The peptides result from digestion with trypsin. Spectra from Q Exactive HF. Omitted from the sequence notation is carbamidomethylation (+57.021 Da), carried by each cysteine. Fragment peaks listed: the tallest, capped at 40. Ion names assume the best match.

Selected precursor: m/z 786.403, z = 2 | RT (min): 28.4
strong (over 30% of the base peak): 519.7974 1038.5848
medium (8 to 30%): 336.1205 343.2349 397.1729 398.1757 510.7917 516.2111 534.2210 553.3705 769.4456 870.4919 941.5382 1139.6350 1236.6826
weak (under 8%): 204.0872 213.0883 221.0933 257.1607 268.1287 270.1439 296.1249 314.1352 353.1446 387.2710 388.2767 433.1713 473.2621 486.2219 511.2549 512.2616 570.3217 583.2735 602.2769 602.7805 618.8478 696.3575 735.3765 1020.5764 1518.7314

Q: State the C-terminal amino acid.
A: It is lysine (K).

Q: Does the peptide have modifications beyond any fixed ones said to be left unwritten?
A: No, nothing to report.

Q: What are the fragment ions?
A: 343.2349 [y(3)+ +PVK]; 553.3705 [y(5)+ +PL]; 769.4456 [y(7)+ +SE]; 870.4919 [y(8)+ +T]; 941.5382 [y(9)+ +A]; 1038.5848 [y(10)+ +P]; 519.7974 [y(10)++]; 1139.6350 [y(11)+ +T]; 570.3217 [y(11)++]; 1236.6826 [y(12)+ +P]; 618.8478 [y(12)++]; 221.0933 [b(2)+ +YG]; 336.1205 [b(3)+ +D]; 433.1713 [b(4)+ +P]; 534.2210 [b(5)+ +T]; 1020.5764 [y(10)-H2O+]; 510.7917 [y(10)-H2O++]; 696.3575 [y(14)-NH3++]; 516.2111 [b(5)-H2O+]; 213.0883 [int. DP]; 270.1439 [int. TPA]; 296.1249 [int. DPT-H2O]; 314.1352 [int. DPT]; 486.2219 [int. PATSE]; 583.2735 [int. PATSEP]

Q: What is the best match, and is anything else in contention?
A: YGDPTPATSEPLPVK, 99%